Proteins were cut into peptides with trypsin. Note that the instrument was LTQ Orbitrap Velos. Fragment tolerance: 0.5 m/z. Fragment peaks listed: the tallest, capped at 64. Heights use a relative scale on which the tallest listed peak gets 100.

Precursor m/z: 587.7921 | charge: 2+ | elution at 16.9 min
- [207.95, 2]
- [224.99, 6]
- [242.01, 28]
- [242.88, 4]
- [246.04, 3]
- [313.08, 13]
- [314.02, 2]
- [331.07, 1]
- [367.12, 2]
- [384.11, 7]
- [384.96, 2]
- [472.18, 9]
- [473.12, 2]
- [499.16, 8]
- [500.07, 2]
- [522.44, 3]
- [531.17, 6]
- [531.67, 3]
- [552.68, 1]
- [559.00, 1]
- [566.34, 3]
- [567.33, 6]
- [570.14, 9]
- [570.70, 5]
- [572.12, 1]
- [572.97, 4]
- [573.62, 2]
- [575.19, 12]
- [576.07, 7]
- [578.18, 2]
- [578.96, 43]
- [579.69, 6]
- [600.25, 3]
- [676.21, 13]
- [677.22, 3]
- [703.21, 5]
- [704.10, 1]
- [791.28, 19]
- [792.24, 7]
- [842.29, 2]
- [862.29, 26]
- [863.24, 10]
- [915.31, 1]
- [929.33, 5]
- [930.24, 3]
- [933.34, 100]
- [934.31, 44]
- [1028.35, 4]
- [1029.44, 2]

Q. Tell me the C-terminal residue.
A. It is lysine (K).

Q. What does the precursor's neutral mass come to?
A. 1173.570 Da, from (m/z − 1.00728) × 2.

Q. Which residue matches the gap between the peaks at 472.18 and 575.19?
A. Here the gap is 103.01, a match for cysteine (C) with its residue mass of 103.01.

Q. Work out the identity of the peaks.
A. {"b2-NH3": 224.99, "b2": 242.01, "y2": 246.04, "b3": 313.08, "b4-NH3": 367.12, "b4": 384.11, "b4 isotope": 384.96, "y4": 472.18, "y4 isotope": 473.12, "b5": 499.16, "b5 isotope": 500.07, "y10++": 531.17, "y5": 575.19, "precursor-H2O++": 578.96, "b6": 600.25, "y6": 676.21, "y6 isotope": 677.22, "b7": 703.21, "b7 isotope": 704.10, "y7": 791.28, "y7 isotope": 792.24, "y8": 862.29, "y8 isotope": 863.24, "y9-H2O": 915.31, "b9": 929.33, "b9 isotope": 930.24, "y9": 933.34, "y9 isotope": 934.31, "b10": 1028.35, "b10 isotope": 1029.44}

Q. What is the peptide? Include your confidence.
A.
#1 LQAADTCPEVK | 0.99

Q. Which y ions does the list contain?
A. y2, y4, y5, y6, y7, y8, y9 and y10.

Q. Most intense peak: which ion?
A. The m/z 933.34 peak is y9, meaning the last 9 residues (AADTCPEVK), charge 1+.